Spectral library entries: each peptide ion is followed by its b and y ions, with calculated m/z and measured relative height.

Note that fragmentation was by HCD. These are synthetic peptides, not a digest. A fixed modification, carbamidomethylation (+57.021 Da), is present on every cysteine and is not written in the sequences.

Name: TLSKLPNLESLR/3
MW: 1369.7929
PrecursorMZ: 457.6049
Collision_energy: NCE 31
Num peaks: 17
175.12 7 y1
215.14 14 b2
288.20 2 y2
375.24 22 y3
414.73 13 y7++
430.27 2 b4
471.27 6 y8++
504.28 27 y4
535.32 3 y9++
543.35 5 b5
578.84 12 y10++
617.36 13 y5
635.38 1 y11++
731.40 8 y6
754.45 3 b7
828.46 100 y7
941.54 20 y8

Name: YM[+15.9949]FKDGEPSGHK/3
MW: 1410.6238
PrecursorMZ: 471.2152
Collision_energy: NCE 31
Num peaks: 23
147.11 12 y1
263.14 61 y5++
284.17 9 y2
311.11 29 b2
341.19 8 y3
356.17 2 y7++
379.66 3 b6++
413.69 2 y8++
428.23 27 y4
444.18 9 b7++
458.17 8 b3
477.74 13 y9++
525.28 100 y5
551.27 34 y10++
624.79 35 y11++
633.27 2 b11++
654.32 1 y6
701.30 4 b5
711.34 8 y7
758.32 3 b6
826.37 19 y8
887.36 8 b7
954.46 2 y9

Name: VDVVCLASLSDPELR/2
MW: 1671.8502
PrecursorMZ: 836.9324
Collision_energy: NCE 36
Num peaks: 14
175.12 10 y1
215.10 17 b2
288.20 23 y2
314.17 23 b3
413.24 3 b4
514.30 100 y4
629.33 3 y5
716.36 10 y6
829.44 5 y7
916.47 18 y8
987.51 23 y9
1100.59 14 y10
1260.63 14 y11
1359.69 5 y12

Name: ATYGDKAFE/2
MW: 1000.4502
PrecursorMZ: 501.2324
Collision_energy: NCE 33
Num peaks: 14
148.06 43 y1
173.09 52 b2
295.13 15 y2
354.17 24 b7++
366.17 2 y3
415.19 9 y7++
494.26 14 y4
609.29 16 y5
636.30 9 b6
666.31 100 y6
707.34 14 b7
829.37 62 y7
854.40 4 b8
930.42 3 y8

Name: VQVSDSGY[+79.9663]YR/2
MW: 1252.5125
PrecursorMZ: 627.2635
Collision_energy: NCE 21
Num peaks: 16
175.12 1 y1
228.13 85 b2
327.20 32 b3
338.18 3 y2
414.23 6 b4
513.70 8 y8++
529.26 7 b5
577.73 17 y9++
581.21 2 y3
616.29 2 b6
638.23 9 y4
725.27 13 y5
840.29 15 y6
916.34 1 b8
927.32 64 y7
1026.39 100 y8

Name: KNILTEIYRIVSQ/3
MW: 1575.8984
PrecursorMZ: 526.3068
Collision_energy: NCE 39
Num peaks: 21
147.08 95 y1
234.11 100 y2
243.15 23 b2
285.68 2 b5++
333.18 2 y3
356.23 47 b3
446.26 2 y4
469.31 30 b4
566.33 86 b9++
570.36 15 b5
602.36 24 y5
622.87 21 b10++
672.41 10 b11++
699.40 31 b6
715.92 2 b12++
765.43 74 y6
812.49 7 b7
878.51 21 y7
1007.55 5 y8
1108.60 2 y9
1131.65 4 b9

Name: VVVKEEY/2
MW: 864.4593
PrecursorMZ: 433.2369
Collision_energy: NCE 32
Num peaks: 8
182.08 96 y1
199.14 45 b2
298.21 5 b3
440.17 7 y3
568.26 72 y4
667.33 100 y5
684.39 5 b6
766.40 22 y6

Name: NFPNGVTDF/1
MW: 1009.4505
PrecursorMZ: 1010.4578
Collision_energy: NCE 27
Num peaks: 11
262.12 3 b2
359.17 6 b3
382.16 3 y3
530.24 3 b5
538.25 3 y5
629.30 17 b6
652.29 2 y6
730.35 3 b7
749.35 100 y7
845.38 3 b8
896.41 8 y8

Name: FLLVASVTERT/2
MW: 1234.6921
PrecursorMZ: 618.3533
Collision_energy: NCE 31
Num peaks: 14
120.07 8 y1
261.16 84 b2
276.17 4 y2
374.24 40 b3
405.21 3 y3
473.31 4 b4
506.26 14 y4
544.35 1 b5
605.33 12 y5
692.36 40 y6
763.39 100 y7
862.46 59 y8
975.55 52 y9
1088.63 3 y10

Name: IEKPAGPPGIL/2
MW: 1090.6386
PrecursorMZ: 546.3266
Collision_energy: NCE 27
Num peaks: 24
132.10 42 y1
243.13 75 b2
245.19 20 y2
302.21 1 y3
347.20 15 b7++
371.23 17 b3
395.73 11 b8++
399.26 26 y4
424.24 84 b9++
425.26 5 y9++
480.78 88 b10++
489.78 6 y10++
496.31 39 y5
539.32 13 b5
553.33 20 y6
596.34 18 b6
624.37 2 y7
693.39 13 b7
721.42 76 y8
790.45 3 b8
847.47 100 b9
849.52 66 y9
960.55 35 b10
978.56 26 y10

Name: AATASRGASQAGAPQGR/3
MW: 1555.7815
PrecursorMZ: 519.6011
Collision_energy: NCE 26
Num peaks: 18
143.08 19 b2
175.12 12 y1
229.13 26 y4++
244.13 5 b3
387.20 21 b9++
451.23 17 b10++
457.25 98 y4
486.75 19 b11++
515.26 24 b12++
528.29 12 y5
585.31 81 y6
621.82 31 y13++
656.35 45 y7
657.34 57 y14++
707.86 100 y15++
743.38 17 y16++
773.39 12 b9
901.45 5 b10

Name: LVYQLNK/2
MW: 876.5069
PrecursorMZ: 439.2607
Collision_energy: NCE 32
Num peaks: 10
147.11 14 y1
213.16 41 b2
261.16 64 y2
333.18 4 y5++
374.24 73 y3
376.22 1 b3
502.30 17 y4
504.28 3 b4
665.36 100 y5
764.43 20 y6

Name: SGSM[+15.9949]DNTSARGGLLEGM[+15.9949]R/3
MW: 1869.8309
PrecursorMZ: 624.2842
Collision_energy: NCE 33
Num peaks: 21
145.06 26 b2
175.12 9 y1
232.09 17 b3
311.15 2 y5++
379.13 3 b4
379.18 15 y3
494.16 4 b5
502.77 4 y9++
508.22 15 y4
538.29 9 y10++
581.80 36 y11++
621.30 12 y5
632.33 48 y12++
689.35 54 y13++
734.39 2 y6
746.86 100 y14++
791.41 6 y7
820.38 22 y15++
848.43 6 y8
863.90 9 y16++
892.41 5 y17++

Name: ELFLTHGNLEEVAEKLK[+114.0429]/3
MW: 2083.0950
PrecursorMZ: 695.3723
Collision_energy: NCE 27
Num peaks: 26
243.13 23 b2
261.16 21 y1
351.71 5 y5++
374.24 12 y2
390.20 6 b3
401.25 5 y6++
502.33 15 y3
513.27 6 b9++
577.80 8 b10++
631.38 40 y4
642.32 16 b11++
672.36 5 y11++
691.85 5 b12++
702.41 100 y5
740.89 5 y12++
741.39 9 b6
791.42 14 y13++
801.48 30 y6
847.96 11 y14++
912.46 51 b8
921.49 33 y15++
930.53 28 y7
1025.54 14 b9
1059.57 6 y8
1154.58 15 b10
1283.63 30 b11